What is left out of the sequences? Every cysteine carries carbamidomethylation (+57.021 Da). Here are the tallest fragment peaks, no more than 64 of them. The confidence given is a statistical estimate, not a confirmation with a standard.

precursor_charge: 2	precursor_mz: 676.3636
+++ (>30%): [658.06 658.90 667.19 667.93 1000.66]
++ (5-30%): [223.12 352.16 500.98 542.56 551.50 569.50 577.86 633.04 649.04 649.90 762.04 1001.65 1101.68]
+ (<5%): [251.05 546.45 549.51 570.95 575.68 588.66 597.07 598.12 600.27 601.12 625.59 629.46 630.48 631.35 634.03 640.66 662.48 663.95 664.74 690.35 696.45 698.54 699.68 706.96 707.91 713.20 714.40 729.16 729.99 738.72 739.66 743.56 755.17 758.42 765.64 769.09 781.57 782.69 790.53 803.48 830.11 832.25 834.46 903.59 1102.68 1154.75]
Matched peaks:
y5 549.51
y7 +QI 790.53
y8 +L 903.59
y9 +P 1000.66
y9^2 500.98
y10 +T 1101.68
y10^2 551.50
b2 +SY 251.05
b3 +T 352.16
b6 +PLQ 690.35
b7 +I 803.48
y10-18^2 542.56
a2 223.12
prec-18^2 667.19
y9 M+1 1001.65
y10 M+1 1102.68
Peptide: SYTPLQISMALK, probability 0.99
Precursor error: -6.7 ppm; Explained intensity: 44%; Protein match: polyribonucleotide nucleotidyltransferase (CHLRE_04g214501v5, A0A2K3DTU2); Taxon: Chlamydomonas reinhardtii; Observed mass: 1350.713 Da; Residues whose order the peaks leave open: S1-Y2, S8-K12

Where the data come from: In terms of species, the sample is from Chlamydomonas reinhardtii. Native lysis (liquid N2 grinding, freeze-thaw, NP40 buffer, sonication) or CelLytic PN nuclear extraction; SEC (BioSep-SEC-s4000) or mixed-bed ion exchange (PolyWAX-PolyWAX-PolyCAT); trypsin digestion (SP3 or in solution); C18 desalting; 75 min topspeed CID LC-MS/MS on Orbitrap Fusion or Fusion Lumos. Conditions of this sample: run type: fraction series; strain: UTEX 2337 (cell wall-less); material: whole cells; extract: nuclear extract (CelLytic PN kit); method: size exclusion fractionation (BioSep-SEC-s4000), Orbitrap Fusion; fraction: 34. Proteolysis was carried out with trypsin. MS2 resolution: low (0.5 m/z tolerance).